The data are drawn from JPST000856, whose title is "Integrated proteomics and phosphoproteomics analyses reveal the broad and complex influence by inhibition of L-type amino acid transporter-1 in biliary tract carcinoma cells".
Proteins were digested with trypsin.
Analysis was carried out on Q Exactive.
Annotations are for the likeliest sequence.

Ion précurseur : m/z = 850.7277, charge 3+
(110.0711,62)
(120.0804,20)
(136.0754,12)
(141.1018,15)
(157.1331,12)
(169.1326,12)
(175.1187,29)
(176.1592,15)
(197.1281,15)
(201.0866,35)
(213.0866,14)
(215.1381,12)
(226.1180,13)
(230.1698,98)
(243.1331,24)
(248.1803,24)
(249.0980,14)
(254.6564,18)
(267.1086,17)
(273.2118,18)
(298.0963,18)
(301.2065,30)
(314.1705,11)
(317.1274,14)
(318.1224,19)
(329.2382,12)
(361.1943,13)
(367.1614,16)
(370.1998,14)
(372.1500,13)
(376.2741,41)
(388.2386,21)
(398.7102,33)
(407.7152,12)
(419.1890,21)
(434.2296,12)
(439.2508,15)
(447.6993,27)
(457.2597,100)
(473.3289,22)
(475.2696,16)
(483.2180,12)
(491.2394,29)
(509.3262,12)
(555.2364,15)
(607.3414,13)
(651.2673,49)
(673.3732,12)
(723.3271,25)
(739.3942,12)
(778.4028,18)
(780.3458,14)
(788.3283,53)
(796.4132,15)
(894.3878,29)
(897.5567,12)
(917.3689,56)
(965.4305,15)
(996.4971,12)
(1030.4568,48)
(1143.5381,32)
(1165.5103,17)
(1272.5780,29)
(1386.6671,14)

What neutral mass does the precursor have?
2549.161 Da = 3 × (m/z − 1.00728).

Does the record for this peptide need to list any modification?
Yes (a TMT 6/10/11-plex tag on the N-terminus, phosphorylation on S3, carbamidomethylation on C18 and carbamidomethylation on C21).

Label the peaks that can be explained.
110.0711 immonium H; 175.1187 y1+; 201.0866 internal AE; 215.1381 internal LE-CO; 226.1180 internal PAG; 230.1698 tag ion; 243.1331 internal LE; 249.0980 internal EH-H2O; 267.1086 internal EH; 273.2118 a1+; 298.0963 internal HC(+57.02); 301.2065 b1+; 314.1705 internal EAL; 317.1274 internal C(+57.02)GV; 318.1224 y2-NH3+; 388.2386 b2+; 457.2597 b3-H3PO4+; 491.2394 y4+; 555.2364 b3+; 651.2673 y5+; 723.3271 b5+; 739.3942 b7-H3PO4+; 780.3458 b6+; 788.3283 y6+; 796.4132 b8-H3PO4+; 894.3878 b8+; 917.3689 y7+; 965.4305 b9+; 996.4971 b10-H3PO4+; 1030.4568 y8+; 1143.5381 y9+; 1165.5103 b11+; 1272.5780 y10+

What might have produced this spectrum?
(+229.16)-ASS(+79.97)PAGGGAEALELLEHC(+57.02)GVC(+57.02)R 0.98

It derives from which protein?
Transcription intermediary factor 1-beta (TRIM28, Q13263), residues 48 to 69.

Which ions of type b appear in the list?
b1, b2, b3, b5, b6, b8, b9 and b11.

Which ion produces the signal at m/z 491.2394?
What appears at m/z 491.2394 is y4+, namely the last 4 residues (GVCR), charge 1+.

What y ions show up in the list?
y1, y4, y5, y6, y7, y8, y9 and y10.